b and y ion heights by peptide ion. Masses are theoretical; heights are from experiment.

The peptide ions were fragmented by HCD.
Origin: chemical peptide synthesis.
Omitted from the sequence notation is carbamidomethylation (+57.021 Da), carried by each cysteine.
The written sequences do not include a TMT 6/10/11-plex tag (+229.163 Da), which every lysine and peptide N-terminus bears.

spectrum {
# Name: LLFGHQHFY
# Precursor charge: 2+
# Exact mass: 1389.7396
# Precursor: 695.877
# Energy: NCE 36
182.081 -> 3 <y1>
329.150 -> 11 <y2>
343.254 -> 39 <b1>
399.247 -> 22 <b5++>
456.338 -> 44 <b2>
463.276 -> 59 <b6++>
466.208 -> 29 <y3>
531.806 -> 23 <b7++>
594.267 -> 3 <y4>
603.407 -> 42 <b3>
605.340 -> 5 <b8++>
660.428 -> 100 <b4>
788.347 -> 2 <y6>
797.487 -> 84 <b5>
925.546 -> 82 <b6>
935.416 -> 1 <y7>
1048.500 -> 2 <y8>
1062.605 -> 1 <b7>
}

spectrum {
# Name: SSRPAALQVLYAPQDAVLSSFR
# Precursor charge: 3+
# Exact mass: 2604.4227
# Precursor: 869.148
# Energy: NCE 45
175.119 -> 28 <y1>
280.671 -> 2 <b3++>
317.202 -> 5 <b1>
322.187 -> 6 <y2>
364.716 -> 2 <b5++>
400.235 -> 8 <b6++>
404.234 -> 3 <b2>
409.219 -> 5 <y3>
456.777 -> 16 <b7++>
496.251 -> 11 <y4>
520.806 -> 100 <b8++>
560.335 -> 6 <b3>
570.340 -> 37 <b9++>
609.336 -> 12 <y5>
626.882 -> 23 <b10++>
708.404 -> 14 <y6>
728.425 -> 3 <b5>
743.933 -> 3 <b12++>
779.441 -> 35 <y7>
799.462 -> 5 <b6>
856.488 -> 3 <b14++>
894.468 -> 12 <y8>
912.546 -> 13 <b7>
1022.527 -> 8 <y9>
1023.555 -> 11 <y19++>
1040.605 -> 21 <b8>
1119.579 -> 19 <y10>
1139.673 -> 6 <b9>
1190.616 -> 6 <y11>
1252.757 -> 3 <b10>
1353.680 -> 4 <y12>
1415.821 -> 2 <b11>
1466.764 -> 2 <y13>
}

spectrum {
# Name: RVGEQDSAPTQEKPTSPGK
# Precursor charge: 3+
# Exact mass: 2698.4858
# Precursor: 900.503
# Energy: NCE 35
376.276 -> 13 <y1>
386.271 -> 15 <b1>
433.297 -> 4 <y2>
457.748 -> 11 <b6++>
485.340 -> 2 <b2>
501.264 -> 3 <b7++>
530.350 -> 68 <y3>
536.783 -> 4 <b8++>
542.361 -> 2 <b3>
586.874 -> 27 <y7++>
617.382 -> 30 <y4>
651.395 -> 8 <y8++>
671.404 -> 15 <b4>
699.862 -> 4 <b11++>
715.424 -> 5 <y9++>
718.430 -> 9 <y5>
764.384 -> 6 <b12++>
799.462 -> 5 <b5>
814.475 -> 22 <y11++>
815.482 -> 100 <y6>
849.993 -> 4 <y12++>
893.509 -> 20 <y13++>
914.489 -> 71 <b6>
943.013 -> 48 <b13++>
991.539 -> 3 <b14++>
1001.521 -> 6 <b7>
1015.052 -> 2 <y15++>
1042.063 -> 4 <b15++>
1072.558 -> 19 <b8>
1085.579 -> 4 <b16++>
1108.084 -> 2 <y17++>
1157.618 -> 4 <y18++>
1162.616 -> 3 <b18++>
1172.740 -> 4 <y7>
1270.659 -> 5 <b10>
1301.783 -> 3 <y8>
1398.718 -> 8 <b11>
1527.760 -> 25 <b12>
1885.018 -> 4 <b13>
}

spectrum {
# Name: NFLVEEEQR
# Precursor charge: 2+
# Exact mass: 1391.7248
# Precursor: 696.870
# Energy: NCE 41
175.119 -> 89 <y1>
303.178 -> 87 <y2>
344.213 -> 80 <b1>
432.220 -> 29 <y3>
491.282 -> 100 <b2>
561.263 -> 34 <y4>
604.366 -> 100 <b3>
690.305 -> 10 <y5>
703.434 -> 52 <b4>
789.374 -> 17 <y6>
832.477 -> 43 <b5>
902.458 -> 12 <y7>
961.519 -> 19 <b6>
1049.526 -> 14 <y8>
1090.562 -> 4 <b7>
}

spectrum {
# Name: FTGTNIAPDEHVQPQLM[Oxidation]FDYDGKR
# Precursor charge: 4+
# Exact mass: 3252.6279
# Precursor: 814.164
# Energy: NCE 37
175.119 -> 11 <y1>
295.203 -> 39 <y3++>
352.716 -> 2 <y4++>
377.239 -> 11 <b1>
434.248 -> 33 <y5++>
478.286 -> 8 <b2>
491.761 -> 2 <y6++>
535.308 -> 10 <b3>
565.296 -> 4 <y7++>
589.398 -> 37 <y3>
636.355 -> 17 <b4>
638.813 -> 2 <y8++>
660.338 -> 2 <y14+++>
695.355 -> 2 <y9++>
704.425 -> 3 <y4>
706.854 -> 21 <b11++>
750.398 -> 100 <b5>
756.388 -> 7 <b12++>
759.385 -> 3 <y10++>
774.046 -> 2 <y17+++>
807.911 -> 23 <y11++>
820.418 -> 8 <b13++>
863.482 -> 43 <b6>
867.489 -> 16 <y5>
871.940 -> 7 <y12++>
921.474 -> 5 <y13++>
932.973 -> 1 <b15++>
934.520 -> 58 <b7>
982.516 -> 4 <y6>
990.004 -> 1 <y14++>
1129.584 -> 9 <y7>
1146.599 -> 12 <b9>
1160.565 -> 3 <y17++>
1275.642 -> 17 <b10>
1276.619 -> 12 <y8>
1389.703 -> 1 <y9>
1412.701 -> 1 <b11>
1614.815 -> 1 <y11>
}

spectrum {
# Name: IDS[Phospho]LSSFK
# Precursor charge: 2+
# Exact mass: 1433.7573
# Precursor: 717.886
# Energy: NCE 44
343.254 -> 66 <b1>
376.276 -> 100 <y1>
458.281 -> 65 <b2>
523.344 -> 21 <y2>
610.376 -> 20 <y3>
697.408 -> 25 <y4>
810.492 -> 8 <y5>
}

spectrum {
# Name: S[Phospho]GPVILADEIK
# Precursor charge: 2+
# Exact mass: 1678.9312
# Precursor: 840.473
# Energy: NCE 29
376.276 -> 100 <y1>
397.169 -> 56 <b1>
454.190 -> 8 <b2>
489.360 -> 58 <y2>
618.402 -> 49 <y3>
650.311 -> 10 <b4>
733.429 -> 28 <y4>
763.395 -> 28 <b5>
804.466 -> 39 <y5>
876.479 -> 11 <b6>
917.551 -> 39 <y6>
947.516 -> 5 <b7>
1030.635 -> 10 <y7>
1062.543 -> 13 <b8>
1226.756 -> 16 <y9>
1283.777 -> 28 <y10>
1304.670 -> 6 <b10>
}

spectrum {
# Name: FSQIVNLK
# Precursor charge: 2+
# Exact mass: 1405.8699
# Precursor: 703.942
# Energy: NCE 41
376.276 -> 48 <y1>
377.239 -> 40 <b1>
464.271 -> 38 <b2>
489.360 -> 27 <y2>
592.329 -> 100 <b3>
603.403 -> 43 <y3>
702.471 -> 30 <y4>
705.413 -> 54 <b4>
804.482 -> 29 <b5>
815.555 -> 10 <y5>
918.525 -> 25 <b6>
943.614 -> 3 <y6>
1030.646 -> 9 <y7>
1031.609 -> 8 <b7>
}

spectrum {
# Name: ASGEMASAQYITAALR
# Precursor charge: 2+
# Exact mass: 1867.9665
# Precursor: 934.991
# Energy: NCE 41
175.119 -> 100 <y1>
288.203 -> 11 <y2>
301.207 -> 49 <b1>
359.240 -> 13 <y3>
388.239 -> 23 <b2>
430.277 -> 16 <y4>
445.261 -> 19 <b3>
531.325 -> 16 <y5>
547.304 -> 5 <y10++>
574.303 -> 82 <b4>
644.409 -> 10 <y6>
705.344 -> 54 <b5>
776.381 -> 47 <b6>
807.472 -> 10 <y7>
863.413 -> 40 <b7>
934.450 -> 38 <b8>
1006.568 -> 10 <y9>
1062.509 -> 54 <b9>
1093.600 -> 15 <y10>
1164.637 -> 15 <y11>
1225.572 -> 14 <b10>
1295.678 -> 16 <y12>
1338.656 -> 4 <b11>
1424.720 -> 3 <y13>
1481.742 -> 9 <y14>
1568.774 -> 16 <y15>
1694.862 -> 5 <b15>
}

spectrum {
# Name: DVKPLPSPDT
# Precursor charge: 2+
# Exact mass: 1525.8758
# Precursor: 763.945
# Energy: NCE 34
235.092 -> 4 <y2>
332.145 -> 56 <y3>
345.197 -> 25 <b1>
419.177 -> 7 <y4>
444.266 -> 13 <b2>
506.334 -> 100 <b5++>
516.230 -> 19 <y5>
554.860 -> 8 <b6++>
598.376 -> 50 <b7++>
629.314 -> 1 <y6>
646.903 -> 1 <b8++>
704.416 -> 44 <b9++>
726.367 -> 5 <y7>
801.523 -> 26 <b3>
898.576 -> 5 <b4>
1011.660 -> 19 <b5>
1083.625 -> 2 <y8>
1182.693 -> 2 <y9>
1195.745 -> 4 <b7>
}